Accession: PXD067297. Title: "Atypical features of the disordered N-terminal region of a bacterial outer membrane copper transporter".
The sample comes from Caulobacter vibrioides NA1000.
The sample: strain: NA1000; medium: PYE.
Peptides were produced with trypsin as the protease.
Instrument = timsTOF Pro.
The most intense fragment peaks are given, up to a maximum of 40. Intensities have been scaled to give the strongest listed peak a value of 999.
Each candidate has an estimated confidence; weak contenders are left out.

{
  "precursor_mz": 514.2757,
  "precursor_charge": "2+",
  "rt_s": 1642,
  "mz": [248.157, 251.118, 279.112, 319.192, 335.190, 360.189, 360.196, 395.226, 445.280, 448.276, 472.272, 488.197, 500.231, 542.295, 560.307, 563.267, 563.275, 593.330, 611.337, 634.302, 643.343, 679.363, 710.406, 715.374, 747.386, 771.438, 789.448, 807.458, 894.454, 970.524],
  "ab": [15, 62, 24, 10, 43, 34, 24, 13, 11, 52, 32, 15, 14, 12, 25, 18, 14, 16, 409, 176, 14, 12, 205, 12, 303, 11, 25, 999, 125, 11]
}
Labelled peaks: 248.157 y2 +TK | 335.190 y3 +S | 448.276 y4 +L | 611.337 y5 +Y | 710.406 y6 +V | 807.458 y7 +P | 970.524 y8 +Y | 593.330 y5-H2O | 789.448 y7-H2O | 395.226 y7-H2O++ | 360.189 internal-YPV | 560.307 internal-PVYLS
ID: GYPVYLSTK (very high, 99%)
Elemental formula: C49H74N10O14
Mass error: -1.7 ppm
Share of listed intensity explained: 68%
Cleavages seen: 7 of 8
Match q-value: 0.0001
Source protein: Isocitrate dehydrogenase [NADP] (CCNA_02607, A0A0H3C9I5)
Location: 202-210
Organism: Caulobacter vibrioides
Measured neutral mass: 1026.537 Da
Stretches of unproven order: T8-K9